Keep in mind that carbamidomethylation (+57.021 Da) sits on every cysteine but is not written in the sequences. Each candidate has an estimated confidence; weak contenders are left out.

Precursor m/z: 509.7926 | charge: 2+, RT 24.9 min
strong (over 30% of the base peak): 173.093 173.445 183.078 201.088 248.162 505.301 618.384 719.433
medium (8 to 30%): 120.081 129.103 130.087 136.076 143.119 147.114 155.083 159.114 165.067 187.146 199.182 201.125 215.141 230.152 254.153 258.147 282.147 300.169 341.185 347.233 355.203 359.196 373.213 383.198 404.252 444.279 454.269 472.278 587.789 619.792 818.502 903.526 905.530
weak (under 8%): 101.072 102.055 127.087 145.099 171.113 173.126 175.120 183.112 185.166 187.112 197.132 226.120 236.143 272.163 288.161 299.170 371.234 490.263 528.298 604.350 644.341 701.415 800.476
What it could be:
* (ac)-ASVTITGVTK	near certain
Precursor mass error: +0.0 ppm; From protein: ABC transporter, ATP-binding protein (HMPREF0397_0119, D5RA84); Position in protein: 2-11; Measured neutral mass: 1017.571 Da
Explained peaks: 147.114 y1, 248.162 y2, 347.233 y3, 404.252 y4, 505.301 y5, 618.384 y6, 719.433 y7, 818.502 y8, 905.530 y9, 201.088 b2, 129.103 y1-H2O, 130.087 y1-NH3, 230.152 y2-H2O, 701.415 y7-H2O, 183.078 b2-H2O, 282.147 b3-H2O, 383.198 b4-H2O, 173.093 a2, 272.163 a3, 183.112 internal VT-H2O, 187.146 internal TI-CO, 201.125 internal VT, 215.141 internal TI, 258.147 internal TGV, 359.196 internal TGVT, 371.234 internal ITGV, 373.213 internal TITG

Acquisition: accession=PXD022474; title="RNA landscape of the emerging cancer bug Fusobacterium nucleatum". Species sampled: Fusobacterium nucleatum subsp. nucleatum ATCC 23726. Proteins alkylated, acetone precipitated and trypsin digested; peptides desalted and analysed by nano LC-MS/MS on an Orbitrap Fusion with PicoView ion source. Experimental condition: strain: ATCC 23726. The protein sample was treated with trypsin for digestion. Peptides were fragmented with HCD and the spectra were recorded on Orbitrap Fusion.